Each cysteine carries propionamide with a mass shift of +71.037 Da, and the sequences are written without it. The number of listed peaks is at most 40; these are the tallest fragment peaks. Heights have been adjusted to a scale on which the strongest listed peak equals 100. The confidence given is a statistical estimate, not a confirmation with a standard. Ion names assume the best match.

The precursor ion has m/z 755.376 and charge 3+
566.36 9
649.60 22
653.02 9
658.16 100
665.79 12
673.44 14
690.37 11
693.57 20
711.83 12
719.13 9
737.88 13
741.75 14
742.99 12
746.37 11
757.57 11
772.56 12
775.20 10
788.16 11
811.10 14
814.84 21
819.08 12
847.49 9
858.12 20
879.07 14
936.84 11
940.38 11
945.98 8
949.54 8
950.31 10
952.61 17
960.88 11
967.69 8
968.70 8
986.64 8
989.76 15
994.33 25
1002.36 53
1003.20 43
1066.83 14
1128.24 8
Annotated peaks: 967.69 -> y9 | 658.16 -> y12(2+) | 693.57 -> y13(2+) | 814.84 -> y15(2+) | 858.12 -> y16(2+) | 1002.36 -> y18(2+) | 950.31 -> b8 | 847.49 -> b15(2+) | 949.54 -> y9-18 | 649.60 -> b11(2+) or y12-17(2+)
What it could be:
  MEDCSELAPLHNPANLIGIR	90%
Mods: only the fixed ones
Formula: C96H158N28O31S2
Theoretical neutral mass: 2263.1089 Da
Protein match: Acetate kinase (ackA, A0A4P9CFG8)
Residues: 113-132
Precursor neutral mass: 2263.106 Da

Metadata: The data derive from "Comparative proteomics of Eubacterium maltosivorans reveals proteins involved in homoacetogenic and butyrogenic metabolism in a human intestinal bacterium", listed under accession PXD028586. The biological material was derived from Eubacterium maltosivorans. Eubacterium maltosivorans, a human intestinal acetogen, was grown on lactate plus acetate, on H2/CO2, or on glucose to find proteins involved in lactate use and in the Wood-Ljungdahl pathway. Cell proteomes from each growth condition (three biological replicates each) were compared. Experimental condition: material: cells; time: late exponential phase. The peptides result from digestion with trypsin. Fragmentation by CID; spectra measured on LTQ Orbitrap. Fragment masses are of low resolution, good to about 0.5 m/z.